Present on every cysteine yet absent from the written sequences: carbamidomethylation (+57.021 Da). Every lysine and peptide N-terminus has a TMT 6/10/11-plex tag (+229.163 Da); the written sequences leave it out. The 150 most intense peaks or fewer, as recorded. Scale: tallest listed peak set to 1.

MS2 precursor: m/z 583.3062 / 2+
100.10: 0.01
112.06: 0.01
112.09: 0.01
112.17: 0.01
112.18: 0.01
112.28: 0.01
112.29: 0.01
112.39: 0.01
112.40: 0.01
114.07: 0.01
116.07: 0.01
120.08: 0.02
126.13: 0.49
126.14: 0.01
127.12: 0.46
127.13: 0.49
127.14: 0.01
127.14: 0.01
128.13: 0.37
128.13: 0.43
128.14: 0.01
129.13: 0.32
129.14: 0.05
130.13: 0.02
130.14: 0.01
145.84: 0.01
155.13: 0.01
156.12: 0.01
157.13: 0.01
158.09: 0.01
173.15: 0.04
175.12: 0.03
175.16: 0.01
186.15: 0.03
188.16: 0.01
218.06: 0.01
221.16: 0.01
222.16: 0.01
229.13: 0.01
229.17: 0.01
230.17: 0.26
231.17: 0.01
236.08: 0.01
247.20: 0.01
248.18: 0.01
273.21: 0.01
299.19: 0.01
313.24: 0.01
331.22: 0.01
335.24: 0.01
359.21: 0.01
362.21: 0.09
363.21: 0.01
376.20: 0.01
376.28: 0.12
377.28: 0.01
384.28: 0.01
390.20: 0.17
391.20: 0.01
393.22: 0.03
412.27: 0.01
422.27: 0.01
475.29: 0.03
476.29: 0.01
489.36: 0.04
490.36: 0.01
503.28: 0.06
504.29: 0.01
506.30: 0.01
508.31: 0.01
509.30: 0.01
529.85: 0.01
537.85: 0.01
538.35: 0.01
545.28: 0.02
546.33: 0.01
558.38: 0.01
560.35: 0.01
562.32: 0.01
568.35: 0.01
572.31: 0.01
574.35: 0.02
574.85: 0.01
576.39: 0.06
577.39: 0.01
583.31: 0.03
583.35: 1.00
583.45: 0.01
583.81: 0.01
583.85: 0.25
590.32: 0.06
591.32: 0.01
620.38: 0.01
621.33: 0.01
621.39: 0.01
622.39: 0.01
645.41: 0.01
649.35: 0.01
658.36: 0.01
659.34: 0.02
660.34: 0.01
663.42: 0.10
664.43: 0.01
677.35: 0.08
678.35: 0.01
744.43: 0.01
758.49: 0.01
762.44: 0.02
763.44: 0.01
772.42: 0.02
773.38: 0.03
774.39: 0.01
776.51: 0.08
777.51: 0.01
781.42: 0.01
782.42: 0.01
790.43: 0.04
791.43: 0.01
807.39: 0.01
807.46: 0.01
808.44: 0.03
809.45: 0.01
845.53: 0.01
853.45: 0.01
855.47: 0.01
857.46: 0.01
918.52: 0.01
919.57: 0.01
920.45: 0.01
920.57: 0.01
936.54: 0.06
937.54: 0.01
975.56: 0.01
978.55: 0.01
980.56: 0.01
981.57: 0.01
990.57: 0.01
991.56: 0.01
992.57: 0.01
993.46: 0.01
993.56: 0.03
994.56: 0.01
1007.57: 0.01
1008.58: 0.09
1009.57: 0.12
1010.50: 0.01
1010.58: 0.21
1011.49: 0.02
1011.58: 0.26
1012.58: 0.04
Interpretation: EADLDFAR, probability 90%
Modified residues: only the fixed ones
Formula: C48[13C]4H81N12[15N]O17
Calculated monoisotopic mass: 1164.5978 Da
Precursor mass error: +0.0 ppm
Explained intensity: 45%
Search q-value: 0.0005
From protein: Exocyst complex component 4 (Exoc4, Q62824)
Neutral mass: 1164.598 Da
Residues the ladder does not order: A2-D3
Fragment annotation: 112.09 is imm. R-NH3; 120.08 is imm. F; 126.13 is reporter ion; 127.12 is reporter ion; 127.13 is reporter ion; 127.14 is reporter ion; 128.13 is reporter ion; 128.13 is reporter ion; 129.13 is reporter ion; 129.14 is reporter ion; 130.13 is reporter ion; 130.14 is reporter ion; 158.09 is y1-NH3; 175.12 is y1; 229.13 is y2-NH3; 230.17 is tag ion; 231.17 is tag ion 13C; 331.22 is a1; 359.21 is b1; 376.20 is y3-NH3; 393.22 is y3; 545.28 is b3; 621.33 is y5; 658.36 is b4; 773.38 is b5; 774.39 is b5 13C; 807.39 is y7; 920.45 is b6

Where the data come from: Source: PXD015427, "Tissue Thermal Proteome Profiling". Sample species: Rattus norvegicus. For digestion, trypsin was used. Instrument and fragmentation method: Q Exactive, HCD.